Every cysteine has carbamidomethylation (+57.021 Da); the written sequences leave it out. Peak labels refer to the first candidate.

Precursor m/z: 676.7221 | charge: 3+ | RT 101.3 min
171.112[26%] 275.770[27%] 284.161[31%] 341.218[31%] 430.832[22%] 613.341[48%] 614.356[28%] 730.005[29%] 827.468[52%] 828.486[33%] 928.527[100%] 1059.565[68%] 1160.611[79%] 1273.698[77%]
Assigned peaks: 613.341 y5 | 827.468 y7 | 928.527 y8 | 1059.565 y9 | 1160.611 y10 | 1273.698 y11 | 171.112 b2 | 341.218 b4
Candidates, best first:
1. VALGITTVLTMTTISTHLR (probable, 90%)
PTMs: none
Elemental formula: C89H158N24O27S
Matched intensity: 74%
From protein: Gamma-aminobutyric acid receptor subunit beta-1 (Gabrb1, P15431)
Residues: 276-294
Measured neutral mass: 2027.144 Da

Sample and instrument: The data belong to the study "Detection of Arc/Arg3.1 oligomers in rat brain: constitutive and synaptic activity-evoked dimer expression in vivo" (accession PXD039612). The sample analysed here came from Rattus norvegicus. The sample was digested using trypsin. The spectra come from Orbitrap Exploris 480, and fragmentation was by HCD.